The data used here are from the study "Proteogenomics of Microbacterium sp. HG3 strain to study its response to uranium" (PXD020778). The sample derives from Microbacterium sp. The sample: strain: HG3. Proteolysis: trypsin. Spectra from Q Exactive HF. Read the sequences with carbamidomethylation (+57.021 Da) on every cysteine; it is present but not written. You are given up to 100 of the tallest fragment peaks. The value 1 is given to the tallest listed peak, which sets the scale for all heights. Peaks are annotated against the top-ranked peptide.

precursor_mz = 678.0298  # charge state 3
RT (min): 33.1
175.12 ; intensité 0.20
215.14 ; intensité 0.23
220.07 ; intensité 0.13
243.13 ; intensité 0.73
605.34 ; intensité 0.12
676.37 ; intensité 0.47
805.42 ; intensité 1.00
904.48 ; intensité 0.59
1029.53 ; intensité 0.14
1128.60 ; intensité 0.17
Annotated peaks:
y(7)	805.42
b(2)	243.13
y(8)	904.48
y(6)	676.37
a(2)	215.14
y(1)	175.12
b(10)	1128.60
b(9)	1029.53
y(5)	605.34
Putative peptide: LEVKPMTETVVEANSTKR
Estimated probability: 90%
Error: +0.3 ppm; Intensity explained: 97%; Bond coverage: 7 of 17